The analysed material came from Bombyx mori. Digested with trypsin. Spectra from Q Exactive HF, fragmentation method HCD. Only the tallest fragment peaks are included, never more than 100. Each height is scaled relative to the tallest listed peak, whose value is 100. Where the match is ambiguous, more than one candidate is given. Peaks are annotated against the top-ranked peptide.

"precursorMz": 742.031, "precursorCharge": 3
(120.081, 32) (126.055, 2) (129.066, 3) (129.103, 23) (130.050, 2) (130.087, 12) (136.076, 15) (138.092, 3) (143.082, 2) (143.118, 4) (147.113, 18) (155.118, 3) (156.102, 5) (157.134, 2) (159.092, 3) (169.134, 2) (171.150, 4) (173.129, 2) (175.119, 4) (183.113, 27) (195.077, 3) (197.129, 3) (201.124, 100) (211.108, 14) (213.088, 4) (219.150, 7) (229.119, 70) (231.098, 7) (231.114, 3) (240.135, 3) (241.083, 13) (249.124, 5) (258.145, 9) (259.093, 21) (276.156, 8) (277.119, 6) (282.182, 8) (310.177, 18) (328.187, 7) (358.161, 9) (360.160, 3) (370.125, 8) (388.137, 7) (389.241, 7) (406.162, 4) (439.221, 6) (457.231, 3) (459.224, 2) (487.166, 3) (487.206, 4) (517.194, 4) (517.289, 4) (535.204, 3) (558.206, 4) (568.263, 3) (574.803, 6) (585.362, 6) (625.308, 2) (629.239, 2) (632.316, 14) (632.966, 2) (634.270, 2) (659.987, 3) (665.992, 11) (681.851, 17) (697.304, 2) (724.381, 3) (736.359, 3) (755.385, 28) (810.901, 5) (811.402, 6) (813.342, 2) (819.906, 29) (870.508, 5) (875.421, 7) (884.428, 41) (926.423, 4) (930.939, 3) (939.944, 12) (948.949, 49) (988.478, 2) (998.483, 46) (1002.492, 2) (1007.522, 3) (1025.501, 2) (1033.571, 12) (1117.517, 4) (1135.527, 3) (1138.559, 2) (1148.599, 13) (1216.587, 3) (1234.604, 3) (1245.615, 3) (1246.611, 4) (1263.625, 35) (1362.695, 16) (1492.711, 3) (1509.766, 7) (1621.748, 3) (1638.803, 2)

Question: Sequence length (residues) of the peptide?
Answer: It has 18 residues.

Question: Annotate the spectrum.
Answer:
- y1, 147.113
- y2, 276.156
- y3, 389.241
- y5, 585.362
- y7, 870.508
- y8, 1033.571
- y8²⁺, 517.289
- y9, 1148.599
- y9²⁺, 574.803
- y10, 1263.625
- y10²⁺, 632.316
- y11, 1362.695
- y11²⁺, 681.851
- y12, 1509.766
- y12²⁺, 755.385
- y13, 1638.803
- y13²⁺, 819.906
- y14²⁺, 884.428
- y15²⁺, 948.949
- y15³⁺, 632.966
- y16²⁺, 998.483
- y16³⁺, 665.992
- b2, 229.119
- b3, 328.187
- b4, 457.231
- y1-H2O, 129.103
- y1-NH3, 130.087
- y2-H2O, 258.145
- y10-H2O, 1245.615
- y13-H2O²⁺, 810.901
- y14-H2O²⁺, 875.421
- y15-H2O²⁺, 939.944
- b2-H2O, 211.108
- b3-H2O, 310.177
- b4-H2O, 439.221
- b5-H2O, 568.263
- b6-H2O, 697.304
- a2, 201.124
- precursor-NH3³⁺, 736.359
- PV-CO internal, 169.134
- PV internal, 197.129
- EE-CO internal, 231.098
- EE-H2O internal, 241.083
- EF-CO internal, 249.124
- EE internal, 259.093
- EF internal, 277.119
- VEE internal, 358.161
- EEE-H2O internal, 370.125
- EEE internal, 388.137
- EEF internal, 406.162
- VEEE internal, 487.206
- EEEF internal, 535.204
- F immonium, 120.081
- Y immonium, 136.076
- y13-H2O²⁺ iso1, 811.402
- y10-H2O iso1, 1246.611

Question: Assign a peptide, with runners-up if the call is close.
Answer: EVVEEEFVDDYERPVLEK (very strong)